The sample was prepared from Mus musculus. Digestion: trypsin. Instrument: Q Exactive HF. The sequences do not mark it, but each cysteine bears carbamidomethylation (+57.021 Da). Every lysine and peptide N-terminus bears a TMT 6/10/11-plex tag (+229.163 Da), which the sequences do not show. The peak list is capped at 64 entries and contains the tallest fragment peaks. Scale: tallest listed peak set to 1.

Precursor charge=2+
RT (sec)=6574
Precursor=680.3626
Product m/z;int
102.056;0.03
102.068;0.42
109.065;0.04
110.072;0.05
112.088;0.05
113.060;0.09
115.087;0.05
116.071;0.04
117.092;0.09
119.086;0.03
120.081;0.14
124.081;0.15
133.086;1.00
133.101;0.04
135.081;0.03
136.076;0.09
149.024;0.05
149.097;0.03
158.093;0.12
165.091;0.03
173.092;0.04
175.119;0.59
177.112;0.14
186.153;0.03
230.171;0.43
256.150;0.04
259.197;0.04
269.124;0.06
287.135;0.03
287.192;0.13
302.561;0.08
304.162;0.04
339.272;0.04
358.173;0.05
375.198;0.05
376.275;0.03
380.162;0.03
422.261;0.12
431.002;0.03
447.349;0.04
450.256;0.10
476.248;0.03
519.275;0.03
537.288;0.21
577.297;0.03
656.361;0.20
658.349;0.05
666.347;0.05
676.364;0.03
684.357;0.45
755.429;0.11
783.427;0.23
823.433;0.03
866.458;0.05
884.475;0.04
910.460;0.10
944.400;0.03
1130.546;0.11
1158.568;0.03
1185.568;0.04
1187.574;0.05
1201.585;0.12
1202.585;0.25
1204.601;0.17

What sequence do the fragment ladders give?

For precursor m/z 680.3626 and charge 2+: neutral mass 1358.711 Da.

y ions read from the C-terminal end; the starting point is water plus a proton (19.018):
y1 175.119: +156.101 = R
y2 304.162: +129.043 = E
y3 375.198: +71.036 = A
y4 476.248: +101.050 = T
y5 577.297: +101.049 = T
y6 676.364: +99.067 = V
y7 823.433: +147.069 = F
y8 910.460: +87.027 = S
Interval from the last y ion to the full peptide (MH+): 449.26 = tentatively G + Y, after taking off the terminal +229.16, order unknown

We read the b series from the N-terminus, starting from a proton (1.007):
b1 287.192: +286.185 = G with the terminal +229.16
b2 450.256: +163.064 = Y
b3 537.288: +87.032 = S
b4 684.357: +147.069 = F
b5 783.427: +99.070 = V
b6 884.475: +101.048 = T

We match the spectrum to GYSFVTTAER, calculated mass 1358.703 Da.

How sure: 0.99
Matched peaks: 175.119: y1, 684.357: b4, 230.171: intact tag, 783.427: b5, 537.288: b3, 656.361: a4, 120.081: imm F, 287.192: b1, 158.093: y1-NH3, 422.261: a2, 755.429: a5, 910.460: y8, 450.256: b2, 136.076: imm Y, 658.349: y6-H2O, 112.088: imm R-NH3, 866.458: b6-H2O, 666.347: b4-H2O, 375.198: y3, 358.173: y3-NH3, 259.197: a1, 304.162: y2, 884.475: b6, 577.297: y5, 287.135: y2-NH3, 519.275: b3-H2O, 676.364: y6, 476.248: y4, 102.056: imm E, 823.433: y7